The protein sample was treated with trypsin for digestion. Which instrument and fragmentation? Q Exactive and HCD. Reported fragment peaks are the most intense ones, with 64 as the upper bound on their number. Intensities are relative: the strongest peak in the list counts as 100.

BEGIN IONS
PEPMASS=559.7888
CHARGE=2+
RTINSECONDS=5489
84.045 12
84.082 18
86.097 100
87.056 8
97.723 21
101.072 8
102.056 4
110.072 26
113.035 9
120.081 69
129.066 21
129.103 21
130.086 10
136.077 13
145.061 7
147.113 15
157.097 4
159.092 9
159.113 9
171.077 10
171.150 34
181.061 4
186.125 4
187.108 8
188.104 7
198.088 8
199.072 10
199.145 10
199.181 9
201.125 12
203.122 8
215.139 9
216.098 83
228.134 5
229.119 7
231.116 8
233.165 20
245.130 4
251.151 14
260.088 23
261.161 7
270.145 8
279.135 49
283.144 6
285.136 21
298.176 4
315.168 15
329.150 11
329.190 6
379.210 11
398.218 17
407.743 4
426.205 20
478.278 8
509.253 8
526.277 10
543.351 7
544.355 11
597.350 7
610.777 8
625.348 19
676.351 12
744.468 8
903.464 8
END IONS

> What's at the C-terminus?
Tyrosine (Y)

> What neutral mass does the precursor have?
Using (m/z − 1.00728) × 2, the mass is 1117.563 Da.

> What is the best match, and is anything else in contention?
TNVQLHFPY (98%)

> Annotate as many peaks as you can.
immonium L/I (86.10); b(2) (216.10); immonium F (120.08); y(2) (279.14); immonium H (110.07); internal HF (285.14); y(3) (426.21); internal LHF (398.22); b(3) (315.17); internal LH (251.15); immonium Y (136.08); immonium Q-17 (84.05); y(5) (676.35); internal QLH (379.21); b(2)-17 (199.07); internal QLHF (526.28); immonium Q (101.07); y(8)(2+) (509.25); y(7) (903.46); b(2)-18 (198.09); internal VQLH (478.28); immonium N (87.06); a(2) (188.10); internal VQ (228.13); internal FP (245.13)

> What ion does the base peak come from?
The m/z 86.097 peak is immonium L/I, meaning the immonium ion of leucine or isoleucine.

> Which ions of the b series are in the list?
b2 and b3.